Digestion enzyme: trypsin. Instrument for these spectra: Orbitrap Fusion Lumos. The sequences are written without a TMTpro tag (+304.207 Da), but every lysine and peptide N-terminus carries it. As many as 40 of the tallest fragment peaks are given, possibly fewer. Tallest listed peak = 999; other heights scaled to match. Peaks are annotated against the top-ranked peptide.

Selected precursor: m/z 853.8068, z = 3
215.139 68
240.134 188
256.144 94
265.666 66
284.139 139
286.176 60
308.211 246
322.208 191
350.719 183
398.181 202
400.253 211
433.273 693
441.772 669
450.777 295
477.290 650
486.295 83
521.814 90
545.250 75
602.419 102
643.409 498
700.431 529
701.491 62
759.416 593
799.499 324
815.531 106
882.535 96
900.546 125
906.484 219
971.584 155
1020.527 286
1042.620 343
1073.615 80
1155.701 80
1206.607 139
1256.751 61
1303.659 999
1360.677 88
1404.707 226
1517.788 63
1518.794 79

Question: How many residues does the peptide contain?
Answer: Its length is 21 residues.

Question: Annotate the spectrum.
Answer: 759.42 = y7, 906.48 = y8, 1020.53 = y9, 1206.61 = y10, 1303.66 = y11, 1404.71 = y12, 1517.79 = y13, 433.27 = b1, 643.41 = b3, 700.43 = b4, 799.50 = b5, 900.55 = b6, 971.58 = b7, 1042.62 = b8, 1155.70 = b9, 1256.75 = b10, 882.54 = b6-H2O, 215.14 = int. IT, 240.13 = int. PAA, 256.14 = int. PW-CO, 284.14 = int. PW, 286.18 = int. AIT, 398.18 = int. PWN, 545.25 = int. PWNF, 1518.79 = y13 isotope

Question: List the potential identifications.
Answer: {"QPIGVTAAITPWNFPAAMITR": "99%"}

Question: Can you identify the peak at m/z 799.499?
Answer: The annotation at m/z 799.499 is b5, which stands for the first 5 residues (QPIGV), charge 1+.

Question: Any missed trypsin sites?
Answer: No site was missed.

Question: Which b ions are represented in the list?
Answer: b1, b3, b4, b5, b6, b7, b8, b9 and b10.

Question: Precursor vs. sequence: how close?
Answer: The expected m/z is 853.8074, making the error -0.7 ppm.